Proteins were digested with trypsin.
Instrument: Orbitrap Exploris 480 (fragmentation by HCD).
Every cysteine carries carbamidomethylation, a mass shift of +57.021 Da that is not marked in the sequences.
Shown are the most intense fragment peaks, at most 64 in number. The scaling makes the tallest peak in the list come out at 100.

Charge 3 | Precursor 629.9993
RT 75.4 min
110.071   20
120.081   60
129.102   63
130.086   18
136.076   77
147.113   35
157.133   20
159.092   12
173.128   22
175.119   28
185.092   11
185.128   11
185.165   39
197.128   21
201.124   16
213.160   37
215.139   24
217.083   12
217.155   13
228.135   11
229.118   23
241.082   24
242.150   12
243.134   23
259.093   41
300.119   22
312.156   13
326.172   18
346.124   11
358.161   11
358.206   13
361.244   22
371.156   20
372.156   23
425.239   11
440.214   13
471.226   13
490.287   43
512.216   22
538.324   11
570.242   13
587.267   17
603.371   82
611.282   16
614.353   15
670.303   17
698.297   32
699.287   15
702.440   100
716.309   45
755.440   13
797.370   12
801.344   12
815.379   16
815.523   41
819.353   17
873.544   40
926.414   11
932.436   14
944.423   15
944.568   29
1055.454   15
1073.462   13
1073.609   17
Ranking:
- QLSEEEVEEIVIETIK, probability 99%
Mods: none
Chemical formula: C82H138N18O32
Calculated monoisotopic mass: 1886.9725 Da
Share of listed intensity explained: 64%
Cleavages seen: 11 of 15
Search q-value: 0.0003
Assignments:
y1-H2O: 129.102
y1-NH3: 130.086
y1: 147.113
internal LS-CO: 173.128
internal IV-CO: 185.165
internal TI-H2O: 197.128
internal LS: 201.124
internal IV: 213.160
internal TI: 215.139
internal SE: 217.083
internal EV: 229.118
internal EE-H2O: 241.082
b2: 242.150
internal EI: 243.134
internal EE: 259.093
b3-NH3: 312.156
internal SEE: 346.124
internal EEV: 358.161
y3: 361.244
b4-H2O: 440.214
y4: 490.287
b5-NH3: 570.242
b5: 587.267
y5: 603.371
b6-H2O: 698.297
b6-NH3: 699.287
y6: 702.440
b6: 716.309
b7-H2O: 797.370
b7: 815.379
y7: 815.523
b8-H2O: 926.414
b8: 944.423
y8: 944.568
b9-H2O: 1055.454
b9: 1073.462
y9: 1073.609